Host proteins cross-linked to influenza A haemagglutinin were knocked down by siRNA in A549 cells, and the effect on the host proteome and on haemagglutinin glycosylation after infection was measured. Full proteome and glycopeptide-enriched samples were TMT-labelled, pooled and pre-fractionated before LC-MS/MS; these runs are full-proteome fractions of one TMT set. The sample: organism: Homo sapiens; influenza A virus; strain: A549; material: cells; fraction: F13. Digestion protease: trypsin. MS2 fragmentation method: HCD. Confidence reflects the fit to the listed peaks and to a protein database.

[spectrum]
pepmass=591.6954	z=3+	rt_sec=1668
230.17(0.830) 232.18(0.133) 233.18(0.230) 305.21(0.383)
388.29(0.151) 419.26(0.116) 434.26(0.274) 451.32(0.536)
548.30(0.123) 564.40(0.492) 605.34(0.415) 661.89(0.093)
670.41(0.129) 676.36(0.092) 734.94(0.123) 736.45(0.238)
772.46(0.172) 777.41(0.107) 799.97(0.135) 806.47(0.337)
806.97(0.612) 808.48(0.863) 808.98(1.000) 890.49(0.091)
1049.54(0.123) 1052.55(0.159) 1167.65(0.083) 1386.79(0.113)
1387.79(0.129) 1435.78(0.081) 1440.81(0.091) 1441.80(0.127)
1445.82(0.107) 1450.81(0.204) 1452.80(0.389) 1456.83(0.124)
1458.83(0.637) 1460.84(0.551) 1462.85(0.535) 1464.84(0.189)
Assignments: {"y1": 451.32, "y2": 564.40, "y4": 736.45, "y7++": 670.41, "b1": 434.26, "b2": 548.30, "b6++": 605.34, "b7++": 661.89, "cleaved tag": 305.21}
Peptide: [TMTpro]-ENGK[TMTpro]GDIK[TMTpro] (99%)
Theoretical neutral mass: 1772.0614 Da
Error: +1.7 ppm
Cleavages seen: 5 of 7
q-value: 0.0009
Source protein: Serine/arginine-rich splicing factor 6 (SRSF6, Q13247)
Location: 283-290
Taxon: Homo sapiens